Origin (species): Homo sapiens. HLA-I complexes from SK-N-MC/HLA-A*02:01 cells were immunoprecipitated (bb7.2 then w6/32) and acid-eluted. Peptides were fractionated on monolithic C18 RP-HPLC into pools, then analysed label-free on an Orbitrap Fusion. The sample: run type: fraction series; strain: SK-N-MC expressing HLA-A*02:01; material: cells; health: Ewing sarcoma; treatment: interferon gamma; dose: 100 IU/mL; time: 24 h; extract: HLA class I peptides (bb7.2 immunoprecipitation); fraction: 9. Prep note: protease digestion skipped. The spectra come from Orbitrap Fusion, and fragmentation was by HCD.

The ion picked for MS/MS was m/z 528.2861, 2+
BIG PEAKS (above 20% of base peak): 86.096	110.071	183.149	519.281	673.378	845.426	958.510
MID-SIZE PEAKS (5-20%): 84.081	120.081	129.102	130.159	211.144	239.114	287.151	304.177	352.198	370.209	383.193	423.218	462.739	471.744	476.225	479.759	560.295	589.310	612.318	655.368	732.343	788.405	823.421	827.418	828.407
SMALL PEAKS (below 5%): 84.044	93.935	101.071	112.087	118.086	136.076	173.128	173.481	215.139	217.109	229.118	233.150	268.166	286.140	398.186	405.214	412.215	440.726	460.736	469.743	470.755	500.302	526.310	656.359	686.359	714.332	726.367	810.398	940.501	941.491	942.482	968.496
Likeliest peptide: PLGDFRHTI
P(correct): 50%
Not ruled out: PLGDFRHTL (confidence 50%)
What each peak is for the first candidate: 86.096 imm. L/I | 110.071 imm. H | 112.087 imm. R-NH3 | 120.081 imm. F | 183.149 a2 | 211.144 b2 | 215.139 y2-H2O | 233.150 y2 | 239.114 int(HT) | 268.166 b3 | 286.140 int(LGD) | 304.177 int(FR) | 352.198 y3-H2O | 370.209 y3 | 383.193 b4 | 412.215 b7^2 | 423.218 y7^2 | 462.739 b8^2 | 470.755 y8-H2O^2 | 476.225 int(GDFR) | 479.759 y8^2 | 519.281 precursor-H2O^2 | 526.310 y4 | 655.368 y5-H2O | 673.378 y5 | 686.359 b6 | 788.405 y6 | 823.421 b7 | 827.418 y7-H2O | 828.407 y7-NH3 | 845.426 y7 | 940.501 y8-H2O | 941.491 y8-NH3 | 958.510 y8